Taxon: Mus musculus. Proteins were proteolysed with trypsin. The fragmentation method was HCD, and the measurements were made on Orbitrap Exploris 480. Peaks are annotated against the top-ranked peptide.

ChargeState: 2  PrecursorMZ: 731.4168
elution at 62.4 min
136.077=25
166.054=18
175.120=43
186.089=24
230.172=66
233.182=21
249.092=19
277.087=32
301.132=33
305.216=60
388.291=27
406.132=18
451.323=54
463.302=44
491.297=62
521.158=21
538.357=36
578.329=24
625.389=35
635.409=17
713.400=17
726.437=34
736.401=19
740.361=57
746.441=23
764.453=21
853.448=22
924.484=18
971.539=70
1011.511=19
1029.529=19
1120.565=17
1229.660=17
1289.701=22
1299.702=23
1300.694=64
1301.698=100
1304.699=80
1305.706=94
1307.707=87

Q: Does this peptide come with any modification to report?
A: Yes, it bears a TMTpro tag on the N-terminus and a TMTpro tag on K8.

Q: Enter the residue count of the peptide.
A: It has 8 residues.

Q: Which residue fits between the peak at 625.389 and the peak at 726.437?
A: The residue mass of threonine (T) is 101.048, which matches the gap of 101.048.

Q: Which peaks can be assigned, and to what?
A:
305.216	whole tag
451.323	y1+
463.302	a1+
491.297	b1+
538.357	y2+
578.329	b2+
625.389	y3+
726.437	y4+
736.401	b4+
924.484	b6+
971.539	y7+
1011.511	b7+

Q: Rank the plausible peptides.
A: [TMTpro]-WSGTTSSK[TMTpro]
Assignment confidence: 99%
Alternatives: none found

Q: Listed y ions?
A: y1, y2, y3, y4 and y7.

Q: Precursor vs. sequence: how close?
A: By calculation the m/z is 731.4133, which means an error of +4.8 ppm.

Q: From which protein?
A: Double-strand break repair protein MRE11 (Mre11, Q61216), residues 664 to 671.

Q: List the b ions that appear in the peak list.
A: b1, b2, b4, b6 and b7.